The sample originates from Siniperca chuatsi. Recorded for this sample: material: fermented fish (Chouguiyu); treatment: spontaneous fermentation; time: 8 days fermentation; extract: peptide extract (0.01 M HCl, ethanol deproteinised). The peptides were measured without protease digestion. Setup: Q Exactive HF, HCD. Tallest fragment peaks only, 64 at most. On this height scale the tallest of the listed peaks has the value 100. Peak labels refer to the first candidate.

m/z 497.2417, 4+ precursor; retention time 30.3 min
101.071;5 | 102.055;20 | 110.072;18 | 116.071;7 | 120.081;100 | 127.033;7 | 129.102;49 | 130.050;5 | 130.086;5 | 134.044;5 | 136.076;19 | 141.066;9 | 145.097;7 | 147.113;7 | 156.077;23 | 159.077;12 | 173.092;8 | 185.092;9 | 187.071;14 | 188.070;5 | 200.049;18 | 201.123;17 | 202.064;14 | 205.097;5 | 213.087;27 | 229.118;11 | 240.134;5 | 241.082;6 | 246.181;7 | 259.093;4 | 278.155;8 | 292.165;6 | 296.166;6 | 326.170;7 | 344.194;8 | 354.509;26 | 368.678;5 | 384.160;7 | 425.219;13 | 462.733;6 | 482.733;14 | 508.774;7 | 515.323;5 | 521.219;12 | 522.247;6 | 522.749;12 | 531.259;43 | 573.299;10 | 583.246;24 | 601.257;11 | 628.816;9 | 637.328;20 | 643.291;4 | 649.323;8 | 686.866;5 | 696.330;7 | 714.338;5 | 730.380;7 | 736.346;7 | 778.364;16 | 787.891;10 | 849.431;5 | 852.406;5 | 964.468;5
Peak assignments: 156.077 y1 +H, 384.160 y3 +NN, 521.219 y4 +H, 736.346 y6 +SK, 368.678 y6++, 849.431 y7 +L, 425.219 y7++, 964.468 y8 +D, 482.733 y8++, 531.259 y9++ +P, 354.509 y9+++, 292.165 b2 +YK, 649.323 b5 +VEE, 778.364 b6 +E, 522.749 y9-NH3++, 185.092 internal-PD-CO, 201.123 internal-LS, 213.087 internal-PD, 229.118 internal-VE, 241.082 internal-EE-H2O, 259.093 internal-EE, 326.170 internal-PDL, 102.055 immonium E, 110.072 immonium H, 120.081 immonium F, 136.076 immonium Y
Peptide: YKVEEEFPDLSKHNNH
Conf.: 99%
Calculated monoisotopic mass: 1984.9279 Da | Precursor mass error: +4.9 ppm | Share of listed intensity explained: 56% | Backbone bonds with an ion: 10 of 15 | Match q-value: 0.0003 | Source protein: creatine kinase (C7ASM1)